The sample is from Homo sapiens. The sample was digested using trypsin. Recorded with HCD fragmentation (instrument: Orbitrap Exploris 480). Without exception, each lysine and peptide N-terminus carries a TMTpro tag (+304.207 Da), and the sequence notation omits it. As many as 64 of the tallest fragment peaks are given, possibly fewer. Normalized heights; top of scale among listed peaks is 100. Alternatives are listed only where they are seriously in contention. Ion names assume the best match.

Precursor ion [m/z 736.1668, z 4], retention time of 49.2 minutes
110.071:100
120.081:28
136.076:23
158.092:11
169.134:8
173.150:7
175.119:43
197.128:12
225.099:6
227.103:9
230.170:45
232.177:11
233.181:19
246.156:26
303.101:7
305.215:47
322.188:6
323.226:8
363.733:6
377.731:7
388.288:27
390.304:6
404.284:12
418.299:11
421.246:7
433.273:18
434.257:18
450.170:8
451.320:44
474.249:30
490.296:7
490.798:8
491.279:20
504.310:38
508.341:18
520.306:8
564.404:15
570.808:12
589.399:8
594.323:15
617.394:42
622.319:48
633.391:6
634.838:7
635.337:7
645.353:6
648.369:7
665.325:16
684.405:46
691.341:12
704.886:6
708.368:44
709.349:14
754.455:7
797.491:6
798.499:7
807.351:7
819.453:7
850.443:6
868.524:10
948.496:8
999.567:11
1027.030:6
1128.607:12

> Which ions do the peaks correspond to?
110.071	imm. H
158.092	y1-NH3
175.119	y1
246.156	y2
305.215	whole tag
322.188	internal ALH
377.731	b4++
421.246	b5++
433.273	b1
491.279	y9-H2O++
504.310	b2
570.808	b8++
589.399	a3
617.394	b3
634.838	b9++
635.337	b9++ M+1
648.369	b12+++
684.405	y6
754.455	b4
797.491	y7
868.524	y8
999.567	y9
1128.607	y10

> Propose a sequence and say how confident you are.
1) QALHSGQNQLKEMAIPVLEAR: firm